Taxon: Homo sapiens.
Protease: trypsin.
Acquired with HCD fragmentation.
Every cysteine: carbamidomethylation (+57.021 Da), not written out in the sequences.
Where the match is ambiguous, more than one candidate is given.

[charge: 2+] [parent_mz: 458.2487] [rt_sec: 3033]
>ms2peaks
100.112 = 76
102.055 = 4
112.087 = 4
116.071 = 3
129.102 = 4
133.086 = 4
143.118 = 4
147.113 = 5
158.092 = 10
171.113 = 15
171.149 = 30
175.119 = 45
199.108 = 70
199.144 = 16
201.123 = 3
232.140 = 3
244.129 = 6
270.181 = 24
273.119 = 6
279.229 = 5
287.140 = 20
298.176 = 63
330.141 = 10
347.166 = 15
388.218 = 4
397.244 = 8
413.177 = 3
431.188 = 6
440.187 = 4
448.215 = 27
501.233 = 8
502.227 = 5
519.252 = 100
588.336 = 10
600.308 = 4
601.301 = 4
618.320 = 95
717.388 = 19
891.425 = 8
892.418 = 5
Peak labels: 112.09 [imm R-NH3], 158.09 [y1-NH3], 171.11 [a2], 171.15 [int. VV-CO], 175.12 [y1], 199.11 [b2], 199.14 [int. VV], 270.18 [a3], 273.12 [y2-NH3], 298.18 [b3], 330.14 [y3-NH3], 347.17 [y3], 397.24 [b4], 431.19 [y4-NH3], 448.22 [y4], 502.23 [y5-NH3], 519.25 [y5], 600.31 [y6-H2O], 618.32 [y6], 717.39 [y7]
Top candidate: [Acetyl]-GVVVATGDR
Probability correct: 0.99
Alternative assignments: none
Error: +0.8 ppm
Matched intensity: 76%
Bond coverage: 6 of 8
Protein match: Sodium/potassium-transporting ATPase subunit alpha-3 (ATP1A3, P13637)
Protein's organism: Homo sapiens